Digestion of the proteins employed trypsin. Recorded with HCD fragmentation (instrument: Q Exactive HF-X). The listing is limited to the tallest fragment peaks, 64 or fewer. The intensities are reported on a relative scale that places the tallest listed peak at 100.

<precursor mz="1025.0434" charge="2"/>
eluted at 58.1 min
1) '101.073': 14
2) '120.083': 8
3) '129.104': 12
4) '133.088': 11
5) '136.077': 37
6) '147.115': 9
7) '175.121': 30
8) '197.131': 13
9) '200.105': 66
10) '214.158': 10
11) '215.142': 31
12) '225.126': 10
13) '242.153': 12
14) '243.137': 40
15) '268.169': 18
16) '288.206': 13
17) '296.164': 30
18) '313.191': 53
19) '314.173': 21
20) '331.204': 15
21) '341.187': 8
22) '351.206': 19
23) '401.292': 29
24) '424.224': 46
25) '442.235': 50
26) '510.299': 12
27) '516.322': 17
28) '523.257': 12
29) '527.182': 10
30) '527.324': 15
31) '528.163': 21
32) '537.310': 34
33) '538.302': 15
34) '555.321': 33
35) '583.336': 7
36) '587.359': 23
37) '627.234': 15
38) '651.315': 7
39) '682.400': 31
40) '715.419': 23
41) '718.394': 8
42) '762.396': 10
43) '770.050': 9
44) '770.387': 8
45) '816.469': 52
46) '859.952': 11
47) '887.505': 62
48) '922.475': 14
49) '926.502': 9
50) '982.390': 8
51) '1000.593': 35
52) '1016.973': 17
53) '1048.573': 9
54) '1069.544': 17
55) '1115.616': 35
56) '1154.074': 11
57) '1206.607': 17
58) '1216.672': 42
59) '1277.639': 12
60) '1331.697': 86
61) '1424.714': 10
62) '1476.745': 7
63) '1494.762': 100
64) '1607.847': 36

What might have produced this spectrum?
ELAQLYDTDLATQADLLR - 0.99

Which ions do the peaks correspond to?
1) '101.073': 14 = Imm-Q
2) '120.083': 8 = ?
3) '129.104': 12 = ?
4) '133.088': 11 = ?
5) '136.077': 37 = Imm-Y
6) '147.115': 9 = ?
7) '175.121': 30 = y_1
8) '197.131': 13 = ?
9) '200.105': 66 = int(AQ)
10) '214.158': 10 = int(QL-CO)
11) '215.142': 31 = a_2
12) '225.126': 10 = b_2-H2O
13) '242.153': 12 = int(QL)
14) '243.137': 40 = b_2
15) '268.169': 18 = ?
16) '288.206': 13 = y_2
17) '296.164': 30 = b_3-H2O
18) '313.191': 53 = int(LAQ)
19) '314.173': 21 = b_3
20) '331.204': 15 = ?
21) '341.187': 8 = ?
22) '351.206': 19 = ?
23) '401.292': 29 = y_3
24) '424.224': 46 = b_4-H2O
25) '442.235': 50 = b_4
26) '510.299': 12 = ?
27) '516.322': 17 = y_4
28) '523.257': 12 = ?
29) '527.182': 10 = ?
30) '527.324': 15 = a_5
31) '528.163': 21 = ?
32) '537.310': 34 = b_5-H2O
33) '538.302': 15 = ?
34) '555.321': 33 = b_5
35) '583.336': 7 = ?
36) '587.359': 23 = y_5
37) '627.234': 15 = ?
38) '651.315': 7 = ?
39) '682.400': 31 = ?
40) '715.419': 23 = y_6
41) '718.394': 8 = ?
42) '762.396': 10 = ?
43) '770.050': 9 = ?
44) '770.387': 8 = ?
45) '816.469': 52 = y_7
46) '859.952': 11 = y_15-NH3^2
47) '887.505': 62 = y_8
48) '922.475': 14 = ?
49) '926.502': 9 = ?
50) '982.390': 8 = ?
51) '1000.593': 35 = y_9
52) '1016.973': 17 = ?
53) '1048.573': 9 = ?
54) '1069.544': 17 = ?
55) '1115.616': 35 = y_10
56) '1154.074': 11 = ?
57) '1206.607': 17 = ?
58) '1216.672': 42 = y_11
59) '1277.639': 12 = ?
60) '1331.697': 86 = y_12
61) '1424.714': 10 = ?
62) '1476.745': 7 = y_13-H2O
63) '1494.762': 100 = y_13
64) '1607.847': 36 = y_14

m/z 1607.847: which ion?
m/z 1607.847 is labelled y_14, which refers to the last 14 residues (LYDTDLATQADLLR), charge 1+.